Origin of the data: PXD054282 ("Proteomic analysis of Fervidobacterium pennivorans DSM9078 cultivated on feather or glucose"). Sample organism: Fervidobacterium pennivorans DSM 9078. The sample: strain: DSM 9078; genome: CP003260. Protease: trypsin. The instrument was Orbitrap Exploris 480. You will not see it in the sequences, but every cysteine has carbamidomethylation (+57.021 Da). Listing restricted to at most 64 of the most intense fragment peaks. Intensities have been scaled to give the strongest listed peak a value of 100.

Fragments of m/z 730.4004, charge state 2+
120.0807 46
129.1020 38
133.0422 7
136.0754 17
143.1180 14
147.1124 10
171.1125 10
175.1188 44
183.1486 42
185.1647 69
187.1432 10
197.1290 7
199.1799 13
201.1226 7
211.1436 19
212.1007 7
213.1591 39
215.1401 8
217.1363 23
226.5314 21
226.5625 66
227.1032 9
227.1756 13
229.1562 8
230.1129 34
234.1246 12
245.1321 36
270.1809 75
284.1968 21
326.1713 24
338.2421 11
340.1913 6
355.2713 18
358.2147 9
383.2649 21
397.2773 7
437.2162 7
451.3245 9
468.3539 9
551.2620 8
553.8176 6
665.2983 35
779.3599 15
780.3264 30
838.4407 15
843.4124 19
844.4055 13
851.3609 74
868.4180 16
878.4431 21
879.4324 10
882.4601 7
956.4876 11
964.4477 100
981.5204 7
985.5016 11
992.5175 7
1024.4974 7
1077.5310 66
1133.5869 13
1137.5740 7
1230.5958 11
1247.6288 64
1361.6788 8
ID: LVGLLLADNNFDR (confidence 99%)
Molecular formula: C65H106N18O20; Calculated monoisotopic mass: 1458.7831 Da; Bond coverage: 10 of 12; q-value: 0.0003; Taxon: Fervidobacterium pennivorans; Stretches of unproven order: L1-V2, F11-D12
Fragment matches: {"y1+": 175.1188, "y3+": 437.2162, "y4+": 551.2620, "y5+": 665.2983, "y6+": 780.3264, "y7+": 851.3609, "y8+": 964.4477, "y9+": 1077.5310, "y11+": 1247.6288, "b2+": 213.1591, "b3+": 270.1809, "b4+": 383.2649, "a2+": 185.1647, "a4+": 355.2713, "internal GL-CO": 143.1180, "internal GL": 171.1125, "internal LL-CO": 199.1799, "internal LL": 227.1756, "internal GLL": 284.1968, "internal GLLL": 397.2773, "imm F": 120.0807}